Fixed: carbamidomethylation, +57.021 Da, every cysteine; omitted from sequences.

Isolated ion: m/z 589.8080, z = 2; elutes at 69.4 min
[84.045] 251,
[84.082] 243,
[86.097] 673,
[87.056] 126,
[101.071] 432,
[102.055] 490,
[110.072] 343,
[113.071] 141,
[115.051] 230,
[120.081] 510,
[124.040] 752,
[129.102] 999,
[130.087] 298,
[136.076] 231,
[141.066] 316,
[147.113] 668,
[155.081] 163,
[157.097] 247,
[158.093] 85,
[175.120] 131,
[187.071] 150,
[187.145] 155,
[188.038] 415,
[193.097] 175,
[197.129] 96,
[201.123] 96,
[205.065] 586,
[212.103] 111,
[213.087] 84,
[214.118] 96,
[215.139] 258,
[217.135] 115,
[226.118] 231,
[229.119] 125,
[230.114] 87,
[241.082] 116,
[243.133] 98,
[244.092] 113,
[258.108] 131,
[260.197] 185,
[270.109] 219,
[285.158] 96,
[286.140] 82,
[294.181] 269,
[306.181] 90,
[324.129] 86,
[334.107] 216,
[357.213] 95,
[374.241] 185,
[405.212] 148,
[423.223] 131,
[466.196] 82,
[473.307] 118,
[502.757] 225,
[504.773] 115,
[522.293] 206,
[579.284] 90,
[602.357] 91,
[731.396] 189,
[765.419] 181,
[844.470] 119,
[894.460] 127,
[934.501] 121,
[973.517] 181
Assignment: GVQEGSVVEFK
Confidence: secure
Formula: C52H83N13O18; Error: +3.0 ppm; Protein match: Protein cbp-1 (cbp-1, P34545); Residues: 1301-1311; Observed mass: 1177.601 Da; Order taken from the database: G1-V2, G5-V7
Annotation:
147.113,y1
294.181,y2
423.223,y3
522.293,y4
765.419,y7
894.460,y8
157.097,b2
285.158,b3
130.087,y1-NH3
405.212,y3-H2O
502.757,y9-H2O(2+)
129.102,a2
84.045,Imm-E-H2O
84.082,Imm-K-NH3
101.071,Imm-Q
102.055,Imm-E
120.081,Imm-F
Probably mixed in: GM(ox)ELEEVNLK (2+, m/z 589.29): b2 205.065, y2 260.197, b3 334.107, y3 374.241, y4 473.307, y6 731.396, y8 973.517

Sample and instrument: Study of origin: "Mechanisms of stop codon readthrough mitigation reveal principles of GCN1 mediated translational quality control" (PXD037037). The study covers Caenorhabditis elegans and Homo sapiens. The protease used was trypsin. Acquisition: HCD on Q Exactive HF.